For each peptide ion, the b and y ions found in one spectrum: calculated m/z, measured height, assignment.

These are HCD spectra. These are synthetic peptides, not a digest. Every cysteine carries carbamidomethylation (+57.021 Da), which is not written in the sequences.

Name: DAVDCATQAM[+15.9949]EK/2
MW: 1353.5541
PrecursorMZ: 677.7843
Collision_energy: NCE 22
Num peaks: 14
147.1128 19 y1+
187.0713 46 b2+
286.1397 49 b3+
401.1667 20 b4+
423.1908 22 y3+
494.2279 14 y4+
561.1973 11 b5+
584.7523 37 y10++
622.2865 26 y5+
632.2344 18 b6+
723.3342 42 y6+
794.3713 31 y7+
954.4019 40 y8+
1069.4288 100 y9+

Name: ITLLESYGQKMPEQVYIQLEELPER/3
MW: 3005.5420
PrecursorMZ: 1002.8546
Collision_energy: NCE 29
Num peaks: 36
175.1190 24 y1+
215.1390 28 b2+
304.1616 4 y2+
328.2231 20 b3+
401.2143 100 y3+
441.3072 12 b4+
514.2984 42 y4+
570.3497 11 b5+
643.3409 39 y5+
645.3405 6 y10++
681.3603 5 b12++
772.3835 73 y6+
809.9109 13 b14++
820.4451 9 b7+
859.4451 34 b15++
871.9516 10 y14++
885.4677 80 y7+
937.4719 9 y15++
940.9767 7 b16++
1001.5193 12 y16++
1005.5251 12 b9+
1013.5262 98 y8+
1094.0593 16 y18++
1126.6102 66 y9+
1133.6201 8 b10+
1175.5911 12 y19++
1219.1071 18 y20++
1264.6606 49 b11+
1283.6283 19 y21++
1289.6736 90 y10+
1340.1704 10 y22++
1388.7421 19 y11+
1490.7560 9 b13+
1516.8005 6 y12+
1717.8829 7 b15+
1742.8960 19 y14+

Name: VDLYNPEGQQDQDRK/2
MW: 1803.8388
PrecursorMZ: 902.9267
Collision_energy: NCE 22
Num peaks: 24
215.1026 3 b2+
303.2139 27 y2+
328.1867 20 b3+
491.2500 8 b4+
546.2994 20 y4+
600.7838 16 y10++
605.2930 23 b5+
657.8053 26 y11++
661.3264 4 y5+
739.3369 14 y12++
789.3849 4 y6+
795.8790 100 y13++
831.3883 7 b7+
853.3925 5 y14++
917.4435 4 y7+
974.4650 22 y8+
1016.4683 3 b9+
1103.5076 5 y9+
1144.5270 3 b10+
1200.5603 63 y10+
1259.5538 6 b11+
1314.6033 14 y11+
1477.6666 3 y12+
1502.6394 9 b13+